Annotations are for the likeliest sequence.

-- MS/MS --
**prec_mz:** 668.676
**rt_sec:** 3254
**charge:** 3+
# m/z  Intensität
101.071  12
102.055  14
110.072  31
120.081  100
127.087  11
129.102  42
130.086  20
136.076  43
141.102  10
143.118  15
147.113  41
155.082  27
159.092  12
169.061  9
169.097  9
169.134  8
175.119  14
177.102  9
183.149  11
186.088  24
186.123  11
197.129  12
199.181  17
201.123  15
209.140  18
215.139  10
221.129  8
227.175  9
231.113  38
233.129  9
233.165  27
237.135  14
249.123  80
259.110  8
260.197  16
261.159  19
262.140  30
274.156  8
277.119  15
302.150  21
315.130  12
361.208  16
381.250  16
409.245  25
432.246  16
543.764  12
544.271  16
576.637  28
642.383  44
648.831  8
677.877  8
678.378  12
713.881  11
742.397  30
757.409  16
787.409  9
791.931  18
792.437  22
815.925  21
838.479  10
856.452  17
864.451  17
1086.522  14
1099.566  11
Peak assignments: y1 +K 147.113, y2 +D 262.140, y3 +V 361.208, y4 +A 432.246, y6 +PL 642.383, y7 +D 757.409, y12(2+) 713.881, y13(2+) +F 787.409, y14(2+) +G 815.925, y15(2+) +P 864.451, y15(3+) 576.637, b2 +EF 277.119, y1-H2O 129.102, y1-NH3 130.086, y11-NH3(2+) 648.831, b2-H2O 259.110, a1 102.055, a2 249.123, int. FPG 302.150, int. PLAV 381.250, imm. Q 101.071, imm. F 120.081
Possible sequences:
1. EFPGFLENQK[+57.0215]DPLAVDK (prob. 45%)
2. EFPGFLE[+57.0215]NQKDPLAVDK (prob. 25%)
Too few site-determining ions to place the modification firmly.
Neutral mass: 2003.006 Da

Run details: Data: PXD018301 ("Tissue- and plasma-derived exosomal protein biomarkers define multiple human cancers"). Species listed for the study: Homo sapiens and Mus musculus. Conditions of this sample: strain: 4T1 (breast cancer cell line); material: exosomes from cell culture supernatant; extract: sequential ultracentrifugation, tryptic digest. Digestion of the proteins employed trypsin. Fragmentation technique: HCD.